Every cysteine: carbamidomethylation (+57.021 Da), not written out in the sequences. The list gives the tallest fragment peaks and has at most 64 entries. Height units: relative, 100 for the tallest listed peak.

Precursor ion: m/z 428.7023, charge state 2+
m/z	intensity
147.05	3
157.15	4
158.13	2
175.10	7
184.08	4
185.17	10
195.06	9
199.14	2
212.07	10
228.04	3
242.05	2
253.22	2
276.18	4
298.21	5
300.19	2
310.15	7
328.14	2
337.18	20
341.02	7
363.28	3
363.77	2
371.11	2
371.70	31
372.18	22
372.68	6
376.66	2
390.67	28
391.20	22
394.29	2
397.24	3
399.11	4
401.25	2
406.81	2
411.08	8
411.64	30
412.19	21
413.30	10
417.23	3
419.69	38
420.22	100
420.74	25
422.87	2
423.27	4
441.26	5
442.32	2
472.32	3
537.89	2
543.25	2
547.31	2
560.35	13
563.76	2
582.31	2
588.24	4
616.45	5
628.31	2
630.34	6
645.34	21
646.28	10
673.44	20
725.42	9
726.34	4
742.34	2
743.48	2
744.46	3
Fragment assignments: 147.05 y1, 184.08 a2, 195.06 b2-NH3, 212.07 b2, 310.15 y2, 371.70 y6^2+, 399.11 b4-NH3, 419.69 p-H2O^2+, 423.27 y3-H2O, 441.26 y3, 588.24 y4, 645.34 y5, 646.28 y5 M+1, 742.34 y6
Putative peptide: NPGFMYK
How sure: 99%
Runners-up: n/a
PTMs: none; Monoisotopic mass: 855.3949 Da; Precursor mass error: -5.7 ppm; Matched intensity: 25%; Cleavages seen: 6 of 6; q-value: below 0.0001; Order not fixed by the main ion series: none

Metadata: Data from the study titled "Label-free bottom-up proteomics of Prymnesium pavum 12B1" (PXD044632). The analysed material came from Prymnesium parvum. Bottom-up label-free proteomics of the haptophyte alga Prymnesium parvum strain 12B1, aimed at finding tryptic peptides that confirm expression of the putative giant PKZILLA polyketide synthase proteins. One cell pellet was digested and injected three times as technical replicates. Sample conditions: strain: 12B1; material: lyophilized cell pellet; extract: tryptic peptides (urea/SDS lysate). Digestion was done with trypsin. The peptide ions were fragmented by CID; the mass spectrometer was Orbitrap Fusion. Fragments were measured at unit resolution, so match them within 0.5 m/z.